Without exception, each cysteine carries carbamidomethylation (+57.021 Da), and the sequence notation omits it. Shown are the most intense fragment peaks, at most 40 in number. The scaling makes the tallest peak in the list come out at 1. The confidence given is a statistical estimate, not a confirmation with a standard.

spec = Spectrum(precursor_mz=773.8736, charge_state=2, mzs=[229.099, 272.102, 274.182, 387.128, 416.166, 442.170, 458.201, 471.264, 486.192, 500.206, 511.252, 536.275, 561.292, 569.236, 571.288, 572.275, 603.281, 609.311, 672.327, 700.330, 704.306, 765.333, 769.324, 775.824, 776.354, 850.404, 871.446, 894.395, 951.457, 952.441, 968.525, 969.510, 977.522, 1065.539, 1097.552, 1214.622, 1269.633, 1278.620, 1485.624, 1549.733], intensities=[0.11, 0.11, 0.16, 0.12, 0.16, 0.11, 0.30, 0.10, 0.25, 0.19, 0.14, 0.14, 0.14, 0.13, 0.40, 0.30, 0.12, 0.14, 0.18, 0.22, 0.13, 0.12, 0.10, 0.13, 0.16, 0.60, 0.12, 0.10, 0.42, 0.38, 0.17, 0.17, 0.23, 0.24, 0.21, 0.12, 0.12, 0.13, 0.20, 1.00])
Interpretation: YNATEPVISFYDK
Reliability: fairly high, 85%
Monoisotopic mass: 1545.7351 Da; Backbone bonds with an ion: 5 of 12; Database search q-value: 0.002; From protein: Adenylate kinase isoenzyme 1 (Ak1, Q9R0Y5); Taxon: Mus musculus; Cleavage: one end was not made by the enzyme
Labelled peaks:
- y4, 572.28
- y7, 871.45
- y8, 968.53
- y9, 1097.55
- y11, 1269.63

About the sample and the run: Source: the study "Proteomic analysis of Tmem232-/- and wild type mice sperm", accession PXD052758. The sample analysed here came from Mus musculus. Sample details: material: sperm from caudal epididymis; time: 8 weeks old; multiplexed genotypes: Tmem232 knockout and wild type. Protease used: trypsin. The mass spectrometer was timsTOF Pro. Fragment peaks have been charge-reduced to 1+ wherever their charge could be determined.